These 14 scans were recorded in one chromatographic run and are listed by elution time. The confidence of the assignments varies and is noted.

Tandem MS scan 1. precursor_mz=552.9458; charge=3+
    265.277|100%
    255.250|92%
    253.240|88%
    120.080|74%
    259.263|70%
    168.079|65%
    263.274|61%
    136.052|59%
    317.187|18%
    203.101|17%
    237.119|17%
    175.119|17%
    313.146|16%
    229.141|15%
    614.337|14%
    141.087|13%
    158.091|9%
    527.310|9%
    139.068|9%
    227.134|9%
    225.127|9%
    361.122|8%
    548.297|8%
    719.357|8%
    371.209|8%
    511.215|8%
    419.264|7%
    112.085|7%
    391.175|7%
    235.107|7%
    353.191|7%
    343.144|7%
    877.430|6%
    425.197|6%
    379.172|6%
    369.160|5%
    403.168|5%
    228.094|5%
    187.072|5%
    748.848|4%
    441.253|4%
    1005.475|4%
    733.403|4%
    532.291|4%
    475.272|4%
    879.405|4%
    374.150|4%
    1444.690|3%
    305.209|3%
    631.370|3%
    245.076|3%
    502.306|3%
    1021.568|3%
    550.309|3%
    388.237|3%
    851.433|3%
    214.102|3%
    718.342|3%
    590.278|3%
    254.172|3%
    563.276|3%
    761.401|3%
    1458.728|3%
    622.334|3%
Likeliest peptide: [+304.2071]-GGESEDFSNVRR
Confidence in the match: 0.75
Fragment ions: 175.12 [y(1)], 631.37 [y(5)], 419.26 [b(2)], 548.30 [b(3)], 879.41 [b(6)], 158.09 [y(1)-NH3], 527.31 [y(4)-NH3], 614.34 [y(5)-NH3], 761.40 [y(6)-NH3], 1005.48 [y(8)-NH3], 120.08 [imm F]

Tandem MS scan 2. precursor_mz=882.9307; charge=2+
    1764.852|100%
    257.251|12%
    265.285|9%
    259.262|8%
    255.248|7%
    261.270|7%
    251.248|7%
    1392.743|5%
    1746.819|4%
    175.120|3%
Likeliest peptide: [+42.0106]-SQDQGEK[+304.2071]ENPMR
Confidence in the match: 0.60
Fragment ions: 175.12 [y(1)], 1392.74 [y(9)], 1764.85 [parent]

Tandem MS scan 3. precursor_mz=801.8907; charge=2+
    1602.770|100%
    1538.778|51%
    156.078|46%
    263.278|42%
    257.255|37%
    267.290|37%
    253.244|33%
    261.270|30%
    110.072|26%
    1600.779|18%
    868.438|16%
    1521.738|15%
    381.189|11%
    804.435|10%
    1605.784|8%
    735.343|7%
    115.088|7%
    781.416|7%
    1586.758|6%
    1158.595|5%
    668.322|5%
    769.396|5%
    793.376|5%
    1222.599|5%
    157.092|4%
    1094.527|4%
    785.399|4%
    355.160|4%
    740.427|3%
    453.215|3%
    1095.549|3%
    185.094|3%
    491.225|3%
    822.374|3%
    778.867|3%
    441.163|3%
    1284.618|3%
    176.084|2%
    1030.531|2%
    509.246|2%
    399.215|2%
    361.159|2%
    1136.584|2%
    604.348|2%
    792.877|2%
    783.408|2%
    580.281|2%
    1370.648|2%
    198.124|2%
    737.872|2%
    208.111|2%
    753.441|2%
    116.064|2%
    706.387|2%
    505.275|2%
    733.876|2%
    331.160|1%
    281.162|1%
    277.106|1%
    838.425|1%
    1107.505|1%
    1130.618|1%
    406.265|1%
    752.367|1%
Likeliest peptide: [+304.2071]-TM[+15.9949]DISPEQPQH
Confidence in the match: 0.99
Theoretical neutral mass: 1601.7680 Da; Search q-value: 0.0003; Residues whose order the peaks leave open: M2-D3, P6-E7, P9-Q10
Fragment ions: 156.08 [y(1)], 381.19 [y(3)], 509.25 [y(4)], 735.34 [y(6)], 822.37 [y(7)], 406.27 [b(1)], 668.32 [b(3)], 781.42 [b(4)], 868.44 [b(5)], 1094.53 [b(7)], 1222.60 [b(8)], 1158.60 [b(8)-CH4SO], 792.88 [parent-H2O 2+], 793.38 [parent-NH3 2+], 1602.77 [parent], 355.16 [int. PEQ], 110.07 [imm H]

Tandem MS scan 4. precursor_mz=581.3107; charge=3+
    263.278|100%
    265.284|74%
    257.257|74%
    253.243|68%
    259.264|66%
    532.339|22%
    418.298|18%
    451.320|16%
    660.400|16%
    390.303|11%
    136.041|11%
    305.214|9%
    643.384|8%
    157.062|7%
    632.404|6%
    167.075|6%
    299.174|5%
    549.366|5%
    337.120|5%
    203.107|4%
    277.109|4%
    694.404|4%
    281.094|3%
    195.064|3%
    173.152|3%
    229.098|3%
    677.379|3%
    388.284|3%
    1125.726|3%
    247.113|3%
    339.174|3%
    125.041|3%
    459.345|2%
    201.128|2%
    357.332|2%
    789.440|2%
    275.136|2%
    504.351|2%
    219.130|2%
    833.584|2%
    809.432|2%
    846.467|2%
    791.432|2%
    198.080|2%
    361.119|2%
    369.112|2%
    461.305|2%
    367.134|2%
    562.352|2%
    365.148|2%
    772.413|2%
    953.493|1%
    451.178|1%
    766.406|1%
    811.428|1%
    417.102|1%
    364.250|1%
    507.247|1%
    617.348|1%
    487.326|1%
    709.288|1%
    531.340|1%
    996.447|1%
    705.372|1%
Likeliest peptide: [+304.2071]-INQEGSDNEK[+304.2071]
Confidence in the match: 0.99
Theoretical neutral mass: 1740.9139 Da; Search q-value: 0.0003; Residues whose order the peaks leave open: N8-E9
Fragment ions: 451.32 [y(1)], 694.40 [y(3)], 809.43 [y(4)], 953.49 [y(6)], 418.30 [b(1)], 532.34 [b(2)], 660.40 [b(3)], 789.44 [b(4)], 846.47 [b(5)], 562.35 [y(2)-H2O], 677.38 [y(3)-NH3], 772.41 [b(4)-NH3], 390.30 [a(1)], 504.35 [a(2)], 632.40 [a(3)], 305.21 [cleaved tag]

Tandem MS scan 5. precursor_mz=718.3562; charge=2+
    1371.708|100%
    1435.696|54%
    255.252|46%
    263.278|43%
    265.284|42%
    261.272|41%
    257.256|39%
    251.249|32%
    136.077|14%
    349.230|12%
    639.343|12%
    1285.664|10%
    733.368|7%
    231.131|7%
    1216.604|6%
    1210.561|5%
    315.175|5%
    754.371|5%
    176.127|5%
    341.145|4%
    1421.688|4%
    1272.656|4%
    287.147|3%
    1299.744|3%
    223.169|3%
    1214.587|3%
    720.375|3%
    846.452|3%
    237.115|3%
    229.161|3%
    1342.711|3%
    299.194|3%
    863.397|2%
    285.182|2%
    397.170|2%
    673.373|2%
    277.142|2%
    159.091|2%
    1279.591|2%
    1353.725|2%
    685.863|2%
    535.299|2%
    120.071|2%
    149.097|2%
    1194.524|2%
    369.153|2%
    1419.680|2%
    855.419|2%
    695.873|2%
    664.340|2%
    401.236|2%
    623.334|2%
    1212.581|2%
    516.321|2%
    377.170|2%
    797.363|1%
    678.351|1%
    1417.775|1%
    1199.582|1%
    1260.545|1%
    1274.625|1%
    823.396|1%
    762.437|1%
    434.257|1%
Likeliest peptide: [+304.2071]-EM[+15.9949]TDIYSTR
Confidence in the match: 0.90
Theoretical neutral mass: 1434.6985 Da; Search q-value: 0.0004; Residues whose order the peaks leave open: I5-R9
Fragment ions: 639.34 [y(5)], 754.37 [y(6)], 855.42 [y(7)], 434.26 [b(1)], 797.36 [b(4)], 733.37 [b(4)-CH4SO], 846.45 [b(5)-CH4SO], 1435.70 [parent], 136.08 [imm Y]

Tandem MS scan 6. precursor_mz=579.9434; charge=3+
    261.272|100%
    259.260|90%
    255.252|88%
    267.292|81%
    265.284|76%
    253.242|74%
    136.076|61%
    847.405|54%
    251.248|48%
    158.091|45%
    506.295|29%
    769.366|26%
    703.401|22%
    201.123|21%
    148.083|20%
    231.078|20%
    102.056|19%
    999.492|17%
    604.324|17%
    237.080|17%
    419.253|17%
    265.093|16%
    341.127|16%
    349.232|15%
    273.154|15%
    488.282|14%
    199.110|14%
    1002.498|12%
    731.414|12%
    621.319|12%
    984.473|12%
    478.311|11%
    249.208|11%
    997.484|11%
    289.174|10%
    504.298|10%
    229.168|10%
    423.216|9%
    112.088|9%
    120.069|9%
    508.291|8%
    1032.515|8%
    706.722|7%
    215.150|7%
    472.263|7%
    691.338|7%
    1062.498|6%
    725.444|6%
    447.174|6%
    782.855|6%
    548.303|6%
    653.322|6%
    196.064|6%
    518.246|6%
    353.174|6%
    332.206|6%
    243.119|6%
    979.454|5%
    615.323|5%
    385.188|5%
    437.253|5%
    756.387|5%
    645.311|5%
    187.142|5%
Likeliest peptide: [+304.2071]-NSPQC[+57.0215]PESMEVR
Confidence in the match: 0.90
Theoretical neutral mass: 1736.8146 Da; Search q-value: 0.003; Species: Cricetulus griseus; Residues whose order the peaks leave open: P3-Q4, P6-R12
Fragment ions: 847.41 [y(7)], 419.25 [b(1)], 506.30 [b(2)], 731.41 [b(4)], 158.09 [y(1)-NH3], 488.28 [b(2)-H2O], 703.40 [a(4)], 102.06 [imm E], 112.09 [imm R-NH3]

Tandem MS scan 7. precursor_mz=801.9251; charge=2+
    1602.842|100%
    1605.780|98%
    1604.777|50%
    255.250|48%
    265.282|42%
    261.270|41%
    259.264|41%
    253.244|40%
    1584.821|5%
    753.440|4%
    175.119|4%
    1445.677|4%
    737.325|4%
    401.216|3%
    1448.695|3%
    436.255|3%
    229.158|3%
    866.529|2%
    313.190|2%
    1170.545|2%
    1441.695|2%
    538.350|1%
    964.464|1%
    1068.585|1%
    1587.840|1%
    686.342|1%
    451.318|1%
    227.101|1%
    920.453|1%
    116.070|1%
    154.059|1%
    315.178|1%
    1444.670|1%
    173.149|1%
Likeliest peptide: [+304.2071]-DDSDINTSK[+304.2071]
Confidence in the match: 0.90
Theoretical neutral mass: 1601.8394 Da; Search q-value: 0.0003; Residues whose order the peaks leave open: D1-D2, S3-D4, N6-T7
Fragment ions: 451.32 [y(1)], 538.35 [y(2)], 753.44 [y(4)], 866.53 [y(5)], 1068.59 [y(7)], 737.33 [b(4)], 1602.84 [parent]

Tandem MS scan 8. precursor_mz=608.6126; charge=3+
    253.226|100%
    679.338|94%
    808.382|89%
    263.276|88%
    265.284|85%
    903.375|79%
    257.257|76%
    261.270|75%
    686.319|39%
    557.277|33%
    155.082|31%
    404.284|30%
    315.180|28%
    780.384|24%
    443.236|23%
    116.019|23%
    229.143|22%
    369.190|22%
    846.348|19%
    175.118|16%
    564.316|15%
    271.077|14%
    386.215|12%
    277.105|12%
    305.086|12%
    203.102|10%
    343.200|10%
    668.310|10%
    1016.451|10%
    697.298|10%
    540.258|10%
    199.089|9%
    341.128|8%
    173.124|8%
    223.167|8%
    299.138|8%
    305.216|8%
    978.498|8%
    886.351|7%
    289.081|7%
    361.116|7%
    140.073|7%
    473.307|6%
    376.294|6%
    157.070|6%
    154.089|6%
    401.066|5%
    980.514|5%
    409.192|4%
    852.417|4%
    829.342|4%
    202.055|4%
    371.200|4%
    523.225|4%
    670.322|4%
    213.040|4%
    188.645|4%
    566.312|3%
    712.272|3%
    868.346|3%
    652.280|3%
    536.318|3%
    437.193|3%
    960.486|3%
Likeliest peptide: [+304.2071]-VC[+57.0215]DELGC[+57.0215]ENGPGGR
Confidence in the match: 0.99
Theoretical neutral mass: 1822.8263 Da; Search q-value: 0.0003; Species: Cricetulus griseus; Residues whose order the peaks leave open: P11-G13
Fragment ions: 175.12 [y(1)], 386.22 [y(4)], 443.24 [y(5)], 557.28 [y(6)], 686.32 [y(7)], 846.35 [y(8)], 903.38 [y(9)], 1016.45 [y(10)], 404.28 [b(1)], 564.32 [b(2)], 679.34 [b(3)], 808.38 [b(4)], 978.50 [b(6)], 369.19 [y(4)-NH3], 540.26 [y(6)-NH3], 668.31 [y(7)-H2O], 886.35 [y(9)-NH3], 960.49 [b(6)-H2O], 376.29 [a(1)], 536.32 [a(2)], 780.38 [a(4)], 155.08 [int. GP], 305.22 [cleaved tag]

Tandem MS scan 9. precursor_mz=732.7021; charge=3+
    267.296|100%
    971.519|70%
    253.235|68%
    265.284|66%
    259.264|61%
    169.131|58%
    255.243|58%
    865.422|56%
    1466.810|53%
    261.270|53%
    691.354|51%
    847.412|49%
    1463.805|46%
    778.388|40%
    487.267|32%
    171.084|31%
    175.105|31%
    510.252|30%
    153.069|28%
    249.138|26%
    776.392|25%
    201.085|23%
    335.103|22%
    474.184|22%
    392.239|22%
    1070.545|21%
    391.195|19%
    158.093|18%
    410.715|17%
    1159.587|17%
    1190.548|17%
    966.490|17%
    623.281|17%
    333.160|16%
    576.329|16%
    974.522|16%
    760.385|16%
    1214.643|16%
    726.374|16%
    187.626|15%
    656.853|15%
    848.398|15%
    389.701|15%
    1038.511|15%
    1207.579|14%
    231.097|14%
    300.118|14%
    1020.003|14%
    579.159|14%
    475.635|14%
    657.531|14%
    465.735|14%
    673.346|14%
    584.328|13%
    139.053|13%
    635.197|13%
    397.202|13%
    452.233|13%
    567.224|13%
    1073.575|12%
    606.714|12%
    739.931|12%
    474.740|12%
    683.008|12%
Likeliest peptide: [+304.2071]-SPSDSSTASTPVTEQIER
Confidence in the match: 0.90
Theoretical neutral mass: 2195.0878 Da; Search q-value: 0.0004; Residues whose order the peaks leave open: P2-S3, T7-A8, S9-T10, P11-R18
Fragment ions: 971.52 [y(8)], 1159.59 [y(10)], 392.24 [b(1)], 576.33 [b(3)], 691.35 [b(4)], 778.39 [b(5)], 865.42 [b(6)], 158.09 [y(1)-NH3], 673.35 [b(4)-H2O], 760.39 [b(5)-H2O], 847.41 [b(6)-H2O], 1207.58 [b(10)-H2O], 300.12 [int. PSD], 474.18 [int. PSDSS]

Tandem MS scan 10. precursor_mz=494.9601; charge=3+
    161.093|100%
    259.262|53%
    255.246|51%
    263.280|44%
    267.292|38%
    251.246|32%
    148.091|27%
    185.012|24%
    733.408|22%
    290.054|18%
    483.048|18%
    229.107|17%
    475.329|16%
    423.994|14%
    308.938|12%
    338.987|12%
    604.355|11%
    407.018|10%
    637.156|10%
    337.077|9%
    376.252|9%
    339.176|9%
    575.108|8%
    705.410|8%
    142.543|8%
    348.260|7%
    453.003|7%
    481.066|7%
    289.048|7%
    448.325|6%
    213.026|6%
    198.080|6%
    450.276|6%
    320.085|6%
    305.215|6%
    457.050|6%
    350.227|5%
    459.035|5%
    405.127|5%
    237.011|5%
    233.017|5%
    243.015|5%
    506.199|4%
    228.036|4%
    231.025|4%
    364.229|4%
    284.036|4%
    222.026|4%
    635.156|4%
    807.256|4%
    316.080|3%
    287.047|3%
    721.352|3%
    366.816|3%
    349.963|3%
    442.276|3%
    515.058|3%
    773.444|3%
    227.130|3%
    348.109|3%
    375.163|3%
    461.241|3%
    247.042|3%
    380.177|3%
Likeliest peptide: [+304.2071]-AVEEAVEK[+304.2071]
Confidence in the match: 0.85
Theoretical neutral mass: 1481.8587 Da; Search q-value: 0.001; Residues whose order the peaks leave open: A5-K8
Fragment ions: 376.25 [b(1)], 475.33 [b(2)], 604.36 [b(3)], 733.41 [b(4)], 348.26 [a(1)], 705.41 [a(4)], 305.22 [cleaved tag]

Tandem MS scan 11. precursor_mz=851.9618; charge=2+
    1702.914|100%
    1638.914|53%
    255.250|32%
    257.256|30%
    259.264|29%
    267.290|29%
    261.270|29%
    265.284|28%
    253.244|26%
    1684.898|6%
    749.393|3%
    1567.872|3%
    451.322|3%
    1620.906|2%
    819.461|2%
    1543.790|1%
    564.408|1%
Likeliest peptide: [+304.2071]-SEIDM[+15.9949]NEIK[+304.2071]
Confidence in the match: 0.90
Theoretical neutral mass: 1701.9104 Da; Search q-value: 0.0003; Species: Cricetulus griseus; Residues whose order the peaks leave open: S1-D4, M5-E7
Fragment ions: 451.32 [y(1)], 564.41 [y(2)], 749.39 [b(4)], 1702.91 [parent]

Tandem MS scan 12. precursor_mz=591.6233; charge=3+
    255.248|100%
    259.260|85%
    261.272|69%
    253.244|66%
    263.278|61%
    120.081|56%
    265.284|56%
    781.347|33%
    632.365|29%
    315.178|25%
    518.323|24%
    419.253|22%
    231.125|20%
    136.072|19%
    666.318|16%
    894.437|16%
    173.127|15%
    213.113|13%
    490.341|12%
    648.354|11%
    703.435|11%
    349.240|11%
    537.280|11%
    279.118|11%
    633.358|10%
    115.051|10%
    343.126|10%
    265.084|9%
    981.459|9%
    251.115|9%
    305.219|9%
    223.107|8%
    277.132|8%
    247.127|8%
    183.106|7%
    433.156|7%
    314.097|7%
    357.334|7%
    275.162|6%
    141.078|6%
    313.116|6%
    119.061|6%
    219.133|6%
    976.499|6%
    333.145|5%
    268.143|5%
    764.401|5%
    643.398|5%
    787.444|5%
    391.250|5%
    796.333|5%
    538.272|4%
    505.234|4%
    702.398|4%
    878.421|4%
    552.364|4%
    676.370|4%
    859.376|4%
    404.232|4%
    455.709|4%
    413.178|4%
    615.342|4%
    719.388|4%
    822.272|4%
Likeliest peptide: [+304.2071]-NVNC[+57.0215]SIDESFQR
Confidence in the match: 0.99
Theoretical neutral mass: 1771.8484 Da; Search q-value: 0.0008; Residues whose order the peaks leave open: S9-R12
Fragment ions: 537.28 [y(4)], 666.32 [y(5)], 781.35 [y(6)], 894.44 [y(7)], 981.46 [y(8)], 419.25 [b(1)], 518.32 [b(2)], 632.37 [b(3)], 615.34 [b(3)-NH3], 120.08 [imm F]

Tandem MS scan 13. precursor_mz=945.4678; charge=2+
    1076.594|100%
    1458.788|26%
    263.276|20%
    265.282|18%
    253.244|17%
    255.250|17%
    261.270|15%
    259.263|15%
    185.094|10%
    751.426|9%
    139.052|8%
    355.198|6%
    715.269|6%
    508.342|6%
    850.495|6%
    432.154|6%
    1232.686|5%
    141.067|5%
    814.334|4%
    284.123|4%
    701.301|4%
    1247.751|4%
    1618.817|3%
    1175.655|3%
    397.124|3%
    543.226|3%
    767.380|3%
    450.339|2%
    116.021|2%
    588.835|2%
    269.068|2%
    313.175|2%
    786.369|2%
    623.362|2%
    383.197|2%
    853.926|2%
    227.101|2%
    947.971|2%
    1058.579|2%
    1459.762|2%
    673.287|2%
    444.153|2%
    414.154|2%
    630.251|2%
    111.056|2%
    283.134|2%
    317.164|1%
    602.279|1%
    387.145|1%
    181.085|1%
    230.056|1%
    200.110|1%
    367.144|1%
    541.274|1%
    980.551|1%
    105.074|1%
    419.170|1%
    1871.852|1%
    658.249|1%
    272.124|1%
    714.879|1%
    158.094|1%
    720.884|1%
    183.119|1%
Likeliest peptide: [+42.0106]-AASC[+57.0215]PEGVPEVQDGK[+304.2071]
Confidence in the match: 0.99
Theoretical neutral mass: 1888.9161 Da; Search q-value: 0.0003; Species: Cricetulus griseus; Residues whose order the peaks leave open: A1-A2, P5-E6, P9-E10, G14-K15
Fragment ions: 508.34 [y(2)], 623.36 [y(3)], 751.43 [y(4)], 850.50 [y(5)], 1076.59 [y(7)], 1175.66 [y(8)], 1232.69 [y(9)], 1458.79 [y(11)], 1618.82 [y(12)], 185.09 [b(2)], 272.12 [b(3)], 432.15 [b(4)], 658.25 [b(6)], 715.27 [b(7)], 814.33 [b(8)], 1058.58 [y(7)-H2O], 720.88 [y(11)-H2O 2+], 630.25 [a(6)], 227.10 [int. PE], 284.12 [int. PEG], 444.15 [int. C[+57.0215]PEG]

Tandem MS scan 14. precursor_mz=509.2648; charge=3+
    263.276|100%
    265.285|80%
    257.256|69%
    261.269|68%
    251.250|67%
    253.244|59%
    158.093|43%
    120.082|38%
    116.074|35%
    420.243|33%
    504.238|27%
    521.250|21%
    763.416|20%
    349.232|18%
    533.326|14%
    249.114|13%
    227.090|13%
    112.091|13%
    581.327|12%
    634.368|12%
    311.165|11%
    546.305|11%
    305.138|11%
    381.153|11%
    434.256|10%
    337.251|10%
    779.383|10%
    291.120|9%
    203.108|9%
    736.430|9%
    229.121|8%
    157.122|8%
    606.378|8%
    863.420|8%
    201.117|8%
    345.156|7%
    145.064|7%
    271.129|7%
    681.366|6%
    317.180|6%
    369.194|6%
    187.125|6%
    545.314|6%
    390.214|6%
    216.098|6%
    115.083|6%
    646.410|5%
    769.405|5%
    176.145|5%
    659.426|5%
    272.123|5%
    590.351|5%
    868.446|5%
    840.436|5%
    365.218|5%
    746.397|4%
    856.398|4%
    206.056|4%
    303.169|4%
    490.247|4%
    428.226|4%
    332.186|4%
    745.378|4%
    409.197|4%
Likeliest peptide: [+304.2071]-DITEEIMSGAR
Confidence in the match: 0.98
Theoretical neutral mass: 1524.7778 Da; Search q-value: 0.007; Residues whose order the peaks leave open: E5-I6, S8-R11
Fragment ions: 390.21 [y(4)], 521.25 [y(5)], 420.24 [b(1)], 533.33 [b(2)], 634.37 [b(3)], 763.42 [b(4)], 158.09 [y(1)-NH3], 606.38 [a(3)]

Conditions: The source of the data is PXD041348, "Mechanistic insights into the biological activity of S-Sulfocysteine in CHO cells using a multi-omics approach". Sample species: Cricetulus griseus. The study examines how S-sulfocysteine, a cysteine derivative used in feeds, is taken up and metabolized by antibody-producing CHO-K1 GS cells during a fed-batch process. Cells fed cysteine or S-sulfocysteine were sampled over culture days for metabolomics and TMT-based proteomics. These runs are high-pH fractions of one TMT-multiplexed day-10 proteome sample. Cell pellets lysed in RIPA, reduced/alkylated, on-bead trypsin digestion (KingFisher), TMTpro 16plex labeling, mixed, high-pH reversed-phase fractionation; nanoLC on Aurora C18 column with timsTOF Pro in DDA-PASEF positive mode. Enzymatic digestion was performed using trypsin. Note that the instrument was timsTOF Pro.